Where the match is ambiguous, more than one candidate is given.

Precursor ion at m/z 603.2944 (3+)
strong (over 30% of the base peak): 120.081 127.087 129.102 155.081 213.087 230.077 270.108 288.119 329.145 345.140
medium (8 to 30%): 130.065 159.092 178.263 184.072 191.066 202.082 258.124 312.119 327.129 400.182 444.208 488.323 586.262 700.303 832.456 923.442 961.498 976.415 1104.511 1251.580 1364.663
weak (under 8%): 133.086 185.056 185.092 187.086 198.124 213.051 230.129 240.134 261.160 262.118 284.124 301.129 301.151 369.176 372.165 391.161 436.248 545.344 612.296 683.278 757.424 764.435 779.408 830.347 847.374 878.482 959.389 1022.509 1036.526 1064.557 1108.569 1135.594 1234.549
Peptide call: NDVAWNFEKFLVGPDG - 99%
Modifications: none; Chemical formula: C84H118N20O25; Calculated monoisotopic mass: 1806.8577 Da; Share of listed intensity explained: 83%; Protein match: Glutathione peroxidase 1 (GPX1, P07203); Taxon: Homo sapiens; Neutral mass: 1806.861 Da; Order not shown by the fragments: N1-D2, D15-G16
Fragment annotation: 191.066 y2, 288.119 y3, 345.140 y4, 444.208 y5, 832.456 y8, 961.498 y9, 1108.569 y10, 230.077 b2, 329.145 b3, 400.182 b4, 586.262 b5, 700.303 b6, 847.374 b7, 976.415 b8, 1104.511 b9, 1251.580 b10, 1364.663 b11, 270.108 y3-H2O, 327.129 y4-H2O, 213.051 b2-NH3, 312.119 b3-NH3, 683.278 b6-NH3, 830.347 b7-NH3, 959.389 b8-NH3, 1234.549 b10-NH3, 202.082 a2, 301.151 a3, 127.087 GP-CO internal, 155.081 GP internal, 185.092 PD-CO internal, 213.087 PD internal, 230.129 AW-CO internal, 258.124 AW internal, 261.160 FL internal, 262.118 NF internal, 301.129 WN internal, 369.176 VGPD internal, 372.165 AWN internal, 391.161 NFE internal, 488.323 KFLV internal, 120.081 imm F, 159.092 imm W

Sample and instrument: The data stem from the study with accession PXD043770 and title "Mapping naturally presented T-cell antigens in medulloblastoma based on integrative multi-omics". Sample species: Homo sapiens. Recorded for this sample: material: brain tumor tissue; clinical group: medulloblastoma; extract: HLA class II immunoprecipitation (Tü39 and L243). These are peptides measured without any protease digest. The spectra come from Orbitrap Fusion Lumos, and fragmentation was by HCD.